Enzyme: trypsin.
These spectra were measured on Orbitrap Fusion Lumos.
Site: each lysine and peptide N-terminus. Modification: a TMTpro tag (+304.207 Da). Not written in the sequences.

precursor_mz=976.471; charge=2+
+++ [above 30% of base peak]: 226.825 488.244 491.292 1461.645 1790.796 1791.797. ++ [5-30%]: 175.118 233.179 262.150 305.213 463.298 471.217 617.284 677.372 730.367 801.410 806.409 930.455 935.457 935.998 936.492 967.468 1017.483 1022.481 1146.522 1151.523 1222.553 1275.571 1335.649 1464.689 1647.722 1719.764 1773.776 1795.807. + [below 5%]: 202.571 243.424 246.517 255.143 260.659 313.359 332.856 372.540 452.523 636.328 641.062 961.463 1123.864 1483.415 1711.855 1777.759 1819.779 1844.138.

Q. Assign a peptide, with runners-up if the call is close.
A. WWEESEALEPESR
Match confidence: 99%

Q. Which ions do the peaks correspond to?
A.
  175.118 y1
  262.150 y2
  305.213 cleaved tag
  463.298 a1
  471.217 y4-NH3
  488.244 y4
  491.292 b1
  617.284 y5
  677.372 b2
  730.367 y6
  801.410 y7
  806.409 b3
  930.455 y8
  935.457 b4
  967.468 precursor-H2O^2
  1017.483 y9
  1022.481 b5
  1146.522 y10
  1151.523 b6
  1222.553 b7
  1275.571 y11
  1335.649 b8
  1461.645 y12
  1464.689 b9

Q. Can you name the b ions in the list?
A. b1, b2, b3, b4, b5, b6, b7, b8 and b9.

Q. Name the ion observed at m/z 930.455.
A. What appears at m/z 930.455 is y8, namely the last 8 residues (EALEPESR), charge 1+.

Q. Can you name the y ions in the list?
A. y1, y2, y4, y5, y6, y7, y8, y9, y10, y11 and y12.